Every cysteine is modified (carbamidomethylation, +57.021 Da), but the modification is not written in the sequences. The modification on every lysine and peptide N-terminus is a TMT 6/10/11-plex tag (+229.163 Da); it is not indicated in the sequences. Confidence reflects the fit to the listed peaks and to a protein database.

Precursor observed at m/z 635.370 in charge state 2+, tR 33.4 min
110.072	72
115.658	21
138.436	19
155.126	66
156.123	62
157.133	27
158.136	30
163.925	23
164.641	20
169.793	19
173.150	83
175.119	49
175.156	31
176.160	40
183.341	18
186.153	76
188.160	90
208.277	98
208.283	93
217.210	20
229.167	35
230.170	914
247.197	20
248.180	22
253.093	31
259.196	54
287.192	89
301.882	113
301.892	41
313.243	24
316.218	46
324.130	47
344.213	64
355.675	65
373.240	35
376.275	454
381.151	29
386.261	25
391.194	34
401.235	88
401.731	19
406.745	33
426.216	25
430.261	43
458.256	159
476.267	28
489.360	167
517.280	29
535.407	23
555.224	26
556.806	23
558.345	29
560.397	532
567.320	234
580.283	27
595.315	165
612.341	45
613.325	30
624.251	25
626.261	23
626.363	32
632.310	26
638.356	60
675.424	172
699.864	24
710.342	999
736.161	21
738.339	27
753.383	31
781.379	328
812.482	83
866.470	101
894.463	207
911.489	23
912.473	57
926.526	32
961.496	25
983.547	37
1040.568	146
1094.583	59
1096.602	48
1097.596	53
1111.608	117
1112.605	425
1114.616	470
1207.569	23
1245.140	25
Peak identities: 376.275 y_1 +K, 489.360 y_2 +L, 560.397 y_3 +A, 675.424 y_4 +D, 812.482 y_5 +H, 406.745 y_5++, 926.526 y_7 +GG, 983.547 y_8 +G, 287.192 b_1 +G, 344.213 b_2 +G, 401.235 b_3 +G, 458.256 b_4 +G, 595.315 b_5 +H, 710.342 b_6 +D, 355.675 b_6++, 781.379 b_7 +A, 391.194 b_7++, 894.463 b_8 +L, 259.196 a_1, 316.218 a_2, 373.240 a_3, 430.261 a_4, 567.320 a_5, 753.383 a_7, 866.470 a_8, 626.363 prec-H2O++, 253.093 int HD, 324.130 int HDA, 381.151 int GHDA, 110.072 imm(H), 230.170 whole tag
Possible peptides:
  GGGGHDALK (prob. 0.99)
PTMs: only the fixed ones; Chemical formula: C49[13C]8H94N14[15N]2O16; Calculated mass: 1268.7243 Da; Explained intensity: 63%; Cleavages seen: 8 of 8; Species: Mus musculus; Order taken from the database: none

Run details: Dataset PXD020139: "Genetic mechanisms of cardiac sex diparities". The sample comes from Mus musculus. Proteins were proteolysed with trypsin. The fragmentation method was HCD, and the measurements were made on Q Exactive HF.